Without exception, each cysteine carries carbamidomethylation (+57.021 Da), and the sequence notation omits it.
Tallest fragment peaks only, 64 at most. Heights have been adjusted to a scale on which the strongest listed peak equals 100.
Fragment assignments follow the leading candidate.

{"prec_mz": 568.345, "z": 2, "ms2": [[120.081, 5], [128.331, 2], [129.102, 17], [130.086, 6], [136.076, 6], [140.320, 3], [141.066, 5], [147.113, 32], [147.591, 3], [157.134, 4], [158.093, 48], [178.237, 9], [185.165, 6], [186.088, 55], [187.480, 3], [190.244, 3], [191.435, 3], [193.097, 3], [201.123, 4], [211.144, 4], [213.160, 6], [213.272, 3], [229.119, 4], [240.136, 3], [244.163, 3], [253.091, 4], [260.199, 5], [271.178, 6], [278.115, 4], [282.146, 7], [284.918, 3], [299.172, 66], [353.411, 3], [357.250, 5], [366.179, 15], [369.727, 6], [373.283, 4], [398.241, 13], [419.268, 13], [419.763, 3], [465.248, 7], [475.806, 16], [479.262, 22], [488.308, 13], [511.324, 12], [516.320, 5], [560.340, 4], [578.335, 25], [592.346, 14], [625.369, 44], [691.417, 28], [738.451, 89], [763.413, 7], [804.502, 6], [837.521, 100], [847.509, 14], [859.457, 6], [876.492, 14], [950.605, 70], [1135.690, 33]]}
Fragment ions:
- y1 +K, 147.113
- y2 +I, 260.199
- y3 +L, 373.283
- y4 +D, 488.308
- y5 +H, 625.369
- y6 +L, 738.451
- y6++, 369.727
- y7 +V, 837.521
- y7++, 419.268
- y8 +L, 950.605
- y8++, 475.806
- b2 +NA, 186.088
- b3 +L, 299.172
- b4 +V, 398.241
- b5 +L, 511.324
- b7 +HD, 763.413
- b8 +L, 876.492
- y1-H2O, 129.102
- y1-NH3, 130.086
- b3-NH3, 282.146
- a2, 158.093
- a3, 271.178
- prec, 1135.690
- int LV-CO, 185.165
- int DL-CO, 201.123
- int LV, 213.160
- int DL, 229.119
- int HD, 253.091
- int LHD, 366.179
- int VLHD, 465.248
- int LHDL, 479.262
Peptide: NALVLHDLIK - 0.99
Chemical formula: C52H90N14O14
Monoisotopic mass: 1134.6761 Da
Bond coverage: 8 of 9
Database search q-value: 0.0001
Neutral mass: 1134.675 Da
Order not fixed by the main ion series: N1-A2

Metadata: The study's record names Spodoptera frugiperda and Trichoplusia ni. The sample: strain: High Five; material: cells; extract: tryptic peptides, high pH reversed-phase prefractionated; method: MaxQuant Andromeda peak list, HCD FTMS. Proteolysis: trypsin. Note that fragments of known charge are reported as if singly charged.